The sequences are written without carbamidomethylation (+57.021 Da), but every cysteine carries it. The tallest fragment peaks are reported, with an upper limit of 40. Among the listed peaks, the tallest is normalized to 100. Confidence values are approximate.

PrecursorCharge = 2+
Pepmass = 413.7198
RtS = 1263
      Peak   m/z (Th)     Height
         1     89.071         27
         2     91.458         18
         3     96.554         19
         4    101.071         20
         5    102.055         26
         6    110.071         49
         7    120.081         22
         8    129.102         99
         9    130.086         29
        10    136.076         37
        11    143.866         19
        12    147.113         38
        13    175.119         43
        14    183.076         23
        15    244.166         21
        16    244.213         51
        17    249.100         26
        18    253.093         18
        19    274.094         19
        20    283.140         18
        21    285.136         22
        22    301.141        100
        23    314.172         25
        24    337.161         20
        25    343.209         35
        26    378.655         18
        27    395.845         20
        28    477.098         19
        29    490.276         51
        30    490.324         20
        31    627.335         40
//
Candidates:
1. AQHFPAR, 0.95
Mods: none; Calculated mass: 825.4246 Da; Mass error: +0.6 ppm; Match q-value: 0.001; Observed mass: 825.425 Da; Order not shown by the fragments: A1-Q2, P5-A6
Labelled peaks:
101.071  Imm-Q
110.071  Imm-H
120.081  Imm-F
175.119  y1
183.076  b2-NH3
314.172  y5²⁺
337.161  b3
343.209  y3
490.276  y4
627.335  y5

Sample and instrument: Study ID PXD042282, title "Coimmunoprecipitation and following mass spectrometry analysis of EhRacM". Sample organism: Entamoeba histolytica HM-1:IMSS. Conditions of this sample: strain: HM-1:IMSS; material: trophozoites; genotype: empty vector (pEhEx-HA mock); treatment: DSP crosslinking; medium: BIS medium; extract: anti-HA co-immunoprecipitation eluate. The proteins had been digested by trypsin. Data were collected on Orbitrap Fusion Lumos.